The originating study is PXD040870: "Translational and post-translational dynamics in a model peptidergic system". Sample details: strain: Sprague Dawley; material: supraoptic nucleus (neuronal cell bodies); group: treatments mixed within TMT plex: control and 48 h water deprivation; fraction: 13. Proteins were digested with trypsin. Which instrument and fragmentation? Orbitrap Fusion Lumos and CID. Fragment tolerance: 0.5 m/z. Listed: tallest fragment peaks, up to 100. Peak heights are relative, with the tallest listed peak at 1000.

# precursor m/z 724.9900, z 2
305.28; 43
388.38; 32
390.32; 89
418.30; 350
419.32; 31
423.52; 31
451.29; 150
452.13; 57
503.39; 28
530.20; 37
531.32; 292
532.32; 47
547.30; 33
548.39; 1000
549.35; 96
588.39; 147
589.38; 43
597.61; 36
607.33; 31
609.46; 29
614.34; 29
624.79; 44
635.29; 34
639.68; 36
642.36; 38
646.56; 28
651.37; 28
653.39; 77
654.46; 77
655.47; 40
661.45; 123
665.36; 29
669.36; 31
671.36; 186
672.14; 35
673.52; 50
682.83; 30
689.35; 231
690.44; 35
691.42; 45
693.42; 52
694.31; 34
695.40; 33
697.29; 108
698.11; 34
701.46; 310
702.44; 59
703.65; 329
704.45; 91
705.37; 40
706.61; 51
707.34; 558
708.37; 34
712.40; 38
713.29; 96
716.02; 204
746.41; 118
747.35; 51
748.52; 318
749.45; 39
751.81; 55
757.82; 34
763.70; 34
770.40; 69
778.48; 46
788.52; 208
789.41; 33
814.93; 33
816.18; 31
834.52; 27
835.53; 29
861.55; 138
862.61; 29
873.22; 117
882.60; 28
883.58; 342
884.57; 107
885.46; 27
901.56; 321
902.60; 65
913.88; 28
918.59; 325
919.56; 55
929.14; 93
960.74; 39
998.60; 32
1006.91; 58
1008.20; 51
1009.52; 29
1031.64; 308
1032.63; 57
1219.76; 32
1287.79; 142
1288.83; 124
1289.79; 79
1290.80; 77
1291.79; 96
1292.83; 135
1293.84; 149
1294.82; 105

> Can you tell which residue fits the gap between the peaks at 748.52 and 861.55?
The distance between the peaks is 113.03, which fits the residue mass of leucine or isoleucine (L/I), 113.08.

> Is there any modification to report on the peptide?
Yes, specifically a TMTpro tag on the N-terminus and a TMTpro tag on K8.

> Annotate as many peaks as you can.
390.32 -> a1 | 418.30 -> b1 | 419.32 -> b1 13C | 451.29 -> y1 | 452.13 -> y1 13C | 503.39 -> a2 | 531.32 -> b2 | 532.32 -> b2 13C | 548.39 -> y2 | 549.35 -> y2 13C | 588.39 -> b3 | 589.38 -> b3 13C | 661.45 -> y3 | 673.52 -> a4 | 701.46 -> b4 | 702.44 -> b4 13C | 716.02 -> parent-H2O^2+ | 748.52 -> y4 | 749.45 -> y4 13C | 770.40 -> b5-H2O | 788.52 -> b5 | 789.41 -> b5 13C | 861.55 -> y5 | 862.61 -> y5 13C | 883.58 -> b6-H2O | 884.57 -> b6-H2O 13C | 901.56 -> b6 | 902.60 -> b6 13C | 918.59 -> y6 | 919.56 -> y6 13C | 998.60 -> b7 | 1031.64 -> y7 | 1032.63 -> y7 13C

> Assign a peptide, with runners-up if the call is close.
(+304.21)-LIGISLPK(+304.21) - 99%

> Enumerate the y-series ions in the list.
y1, y2, y3, y4, y5, y6 and y7.

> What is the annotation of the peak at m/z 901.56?
m/z 901.56 represents b6, namely the first 6 residues (LIGISL), charge 1+.

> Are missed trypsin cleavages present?
No missed cleavages.